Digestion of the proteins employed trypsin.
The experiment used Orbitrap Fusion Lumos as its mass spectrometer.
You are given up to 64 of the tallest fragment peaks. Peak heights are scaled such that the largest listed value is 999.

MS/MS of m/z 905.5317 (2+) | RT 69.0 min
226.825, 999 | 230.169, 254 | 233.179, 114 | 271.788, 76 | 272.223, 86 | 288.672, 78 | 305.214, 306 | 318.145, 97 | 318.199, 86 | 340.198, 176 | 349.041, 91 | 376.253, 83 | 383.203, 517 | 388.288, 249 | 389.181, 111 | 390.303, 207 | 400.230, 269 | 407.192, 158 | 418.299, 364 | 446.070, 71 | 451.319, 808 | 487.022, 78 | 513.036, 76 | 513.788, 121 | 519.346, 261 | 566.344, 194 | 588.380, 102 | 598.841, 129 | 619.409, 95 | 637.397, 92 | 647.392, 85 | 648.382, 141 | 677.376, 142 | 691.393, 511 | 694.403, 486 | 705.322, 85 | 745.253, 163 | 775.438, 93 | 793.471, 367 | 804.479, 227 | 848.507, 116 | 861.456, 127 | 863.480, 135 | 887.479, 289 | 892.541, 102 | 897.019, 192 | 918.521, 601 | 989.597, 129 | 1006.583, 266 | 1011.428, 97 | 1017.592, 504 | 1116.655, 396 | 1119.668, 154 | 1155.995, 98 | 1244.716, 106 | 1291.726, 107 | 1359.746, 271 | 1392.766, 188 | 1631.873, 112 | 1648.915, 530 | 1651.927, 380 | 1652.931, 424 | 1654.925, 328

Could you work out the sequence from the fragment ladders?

For the precursor at m/z 905.5317 in charge state 2+, the neutral mass is 1809.049 Da.

Beginning at water plus a proton (19.018), read the y ions from the C-terminus:
y1 451.319: +432.301 = K(+304.21)
y2 566.344: +115.025 = D
y3 694.403: +128.059 = Q
y4 793.471: +99.068 = V
y5 892.541: +99.070 = V
y6 1006.583: +114.042 = N
y7 1119.668: +113.085 = L/I
y9 1291.726: +172.058 = a gap consistent with D + G
y10 1392.766: +101.040 = T
Interval from the last y ion to the full peptide (MH+): 417.29 = L/I with the terminal +304.21

Reading from the N-terminal end, the b series starts at a proton (1.007):
b1 418.299: +417.292 = L/I with the terminal +304.21
b2 519.346: +101.047 = T
b4 691.393: +172.047 = a gap consistent with D + G
b5 804.479: +113.086 = L/I
b6 918.521: +114.042 = N
b7 1017.592: +99.071 = V
b8 1116.655: +99.063 = V
b9 1244.716: +128.061 = Q
b10 1359.746: +115.030 = D
Mass difference, last b ion to MH+ minus H2O: 432.30 = K(+304.21)

The steps fix [+304.2071]-LT{172.047}LNVVQDK[+304.2071], where a mass stands for residues that they leave open. Leu and Ile weigh the same, so both are written L.

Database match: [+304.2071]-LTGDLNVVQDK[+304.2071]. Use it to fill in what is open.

172.047 Da is GD, whose residues add up to 172.048.
Whole peptide: calculated 1809.049 Da, measured 1809.049.

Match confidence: 99%
Peaks accounted for: 451.32 y1+ | 566.34 y2+ | 694.40 y3+ | 793.47 y4+ | 892.54 y5+ | 1006.58 y6+ | 1119.67 y7+ | 1291.73 y9+ | 1392.77 y10+ | 418.30 b1+ | 519.35 b2+ | 691.39 b4+ | 804.48 b5+ | 918.52 b6+ | 1017.59 b7+ | 1116.66 b8+ | 1244.72 b9+ | 1359.75 b10+ | 677.38 y3-NH3+ | 390.30 a1+ | 989.60 a7+ | 897.02 prec-NH3++ | 305.21 whole tag